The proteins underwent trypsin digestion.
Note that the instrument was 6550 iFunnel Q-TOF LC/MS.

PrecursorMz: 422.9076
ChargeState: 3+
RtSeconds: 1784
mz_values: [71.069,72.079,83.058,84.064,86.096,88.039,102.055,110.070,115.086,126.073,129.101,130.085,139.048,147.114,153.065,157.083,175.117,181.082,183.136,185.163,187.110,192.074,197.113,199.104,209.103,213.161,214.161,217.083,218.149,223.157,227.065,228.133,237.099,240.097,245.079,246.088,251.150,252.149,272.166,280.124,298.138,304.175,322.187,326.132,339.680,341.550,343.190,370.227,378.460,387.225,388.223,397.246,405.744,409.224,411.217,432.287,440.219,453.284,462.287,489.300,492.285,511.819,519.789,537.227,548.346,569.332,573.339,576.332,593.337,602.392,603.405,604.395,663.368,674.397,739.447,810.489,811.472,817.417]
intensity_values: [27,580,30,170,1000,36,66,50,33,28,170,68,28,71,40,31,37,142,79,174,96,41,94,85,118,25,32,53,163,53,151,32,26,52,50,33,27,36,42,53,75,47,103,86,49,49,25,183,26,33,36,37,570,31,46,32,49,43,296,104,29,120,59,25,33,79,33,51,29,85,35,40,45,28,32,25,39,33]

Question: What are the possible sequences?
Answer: {"EDVIAHLGTIAK": "good, 90%"}

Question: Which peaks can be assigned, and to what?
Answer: 86.096 = immonium L/I; 72.079 = immonium V; 405.744 = y8++; 462.287 = y9++; 370.227 = y7++; 129.101 = y1-H2O; 218.149 = y2; 227.065 = b2-H2O; 511.819 = y10++; 209.103 = internal AH; 489.300 = y5; 322.187 = internal IAH; 326.132 = b3-H2O; 602.392 = y6; 569.332 = y11++; 147.114 = y1; 130.085 = y1-NH3; 102.055 = a1; 217.083 = a2; 223.157 = internal HL-CO; 245.079 = b2; 110.070 = immonium H; 341.550 = y10+++; 453.284 = y9-H2O++; 88.039 = immonium D; 817.417 = b8-H2O; 432.287 = y4; 739.447 = y7; 251.150 = internal HL; 213.161 = internal VI; 810.489 = y8